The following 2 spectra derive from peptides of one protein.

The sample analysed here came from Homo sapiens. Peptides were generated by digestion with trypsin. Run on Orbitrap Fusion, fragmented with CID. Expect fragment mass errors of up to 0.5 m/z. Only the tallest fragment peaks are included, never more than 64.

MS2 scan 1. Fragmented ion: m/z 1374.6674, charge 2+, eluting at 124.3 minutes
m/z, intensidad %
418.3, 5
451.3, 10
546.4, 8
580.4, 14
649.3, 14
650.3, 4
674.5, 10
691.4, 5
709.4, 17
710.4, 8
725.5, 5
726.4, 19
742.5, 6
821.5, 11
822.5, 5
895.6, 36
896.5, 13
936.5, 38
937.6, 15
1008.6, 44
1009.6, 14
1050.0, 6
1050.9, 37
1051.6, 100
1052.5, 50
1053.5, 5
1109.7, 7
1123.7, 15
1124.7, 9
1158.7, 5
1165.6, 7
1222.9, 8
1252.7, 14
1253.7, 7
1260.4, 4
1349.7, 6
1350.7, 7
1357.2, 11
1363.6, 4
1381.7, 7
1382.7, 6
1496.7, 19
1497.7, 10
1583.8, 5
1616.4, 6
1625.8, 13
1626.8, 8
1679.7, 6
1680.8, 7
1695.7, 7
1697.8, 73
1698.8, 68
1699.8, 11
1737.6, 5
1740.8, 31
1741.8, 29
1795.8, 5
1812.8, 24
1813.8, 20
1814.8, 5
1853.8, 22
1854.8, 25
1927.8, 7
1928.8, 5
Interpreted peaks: y1 at 451.3, y2 at 580.4, y3 at 709.4, y4 at 895.6, y5 at 1008.6, y6 at 1123.7, y8 at 1381.7, y10 at 1583.8, y12 at 1697.8, y13 at 1812.8, y14 at 1927.8, b1 at 418.3, b2 at 546.4, b3 at 674.5, b4 at 821.5, b5 at 936.5, b6 at 1051.6, b8 at 1165.6, b12 at 1625.8, b13 at 1740.8, b14 at 1853.8, y3-H2O at 691.4, y8-H2O at 1363.6, y12-H2O at 1679.7, y12-NH3 at 1680.8, y13-NH3 at 1795.8, b10-H2O at 1349.7, b10-NH3 at 1350.7, y7 or b9 at 1252.7, y9 or b11 at 1496.7, y3 isotope at 710.4, b4 isotope at 822.5, y4 isotope at 896.5, b5 isotope at 937.6, y5 isotope at 1009.6, b6 isotope at 1052.5, y6 isotope at 1124.7, y8 isotope at 1382.7, b12 isotope at 1626.8, y12 isotope at 1698.8, b13 isotope at 1741.8, y13 isotope at 1813.8, b14 isotope at 1854.8, y14 isotope at 1928.8
Match: [TMTpro]-IQQFDDGGSDEEDIWEEK[TMTpro]
P(correct): 99%

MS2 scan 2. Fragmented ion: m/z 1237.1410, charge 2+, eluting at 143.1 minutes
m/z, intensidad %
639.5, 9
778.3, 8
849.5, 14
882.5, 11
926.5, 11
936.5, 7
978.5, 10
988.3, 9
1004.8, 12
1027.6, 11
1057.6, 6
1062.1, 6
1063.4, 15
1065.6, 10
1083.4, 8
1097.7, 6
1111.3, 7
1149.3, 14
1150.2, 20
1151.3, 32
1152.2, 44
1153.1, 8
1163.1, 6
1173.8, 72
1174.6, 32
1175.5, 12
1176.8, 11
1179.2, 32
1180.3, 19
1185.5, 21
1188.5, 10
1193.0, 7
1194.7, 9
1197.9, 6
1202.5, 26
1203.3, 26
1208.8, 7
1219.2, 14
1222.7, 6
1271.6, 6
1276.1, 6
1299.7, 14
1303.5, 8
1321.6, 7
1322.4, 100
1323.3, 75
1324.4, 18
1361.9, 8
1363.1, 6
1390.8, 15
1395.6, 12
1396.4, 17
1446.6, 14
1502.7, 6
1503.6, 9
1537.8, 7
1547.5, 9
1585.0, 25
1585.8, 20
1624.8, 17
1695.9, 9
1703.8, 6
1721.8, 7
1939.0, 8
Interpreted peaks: y3 at 639.5, y6 at 926.5, y7 at 1027.6, y8 at 1174.6, y9 at 1303.5, y10 at 1390.8, y11 at 1537.8, y12 at 1624.8, y13 at 1695.9, y15 at 1939.0, b4 at 778.3, b5 at 849.5, b6 at 936.5, b7 at 1083.4, b9 at 1299.7, b10 at 1446.6, b11 at 1547.5, b13 at 1721.8, b7-H2O at 1065.6, b13-H2O at 1703.8, a9 at 1271.6, y8 isotope at 1175.5
Match: [TMTpro]-ETGWASFSEFTSSLSTK[TMTpro]
P(correct): 99%

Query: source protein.
Serine/threonine-protein phosphatase 6 regulatory subunit 3 (PPP6R3, Q5H9R7).

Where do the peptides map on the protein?
IQQFDDGGSDEEDIWEEK (609-626), ETGWASFSEFTSSLSTK (717-733).

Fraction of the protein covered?
Coverage by residue: 35 of 873 (4%).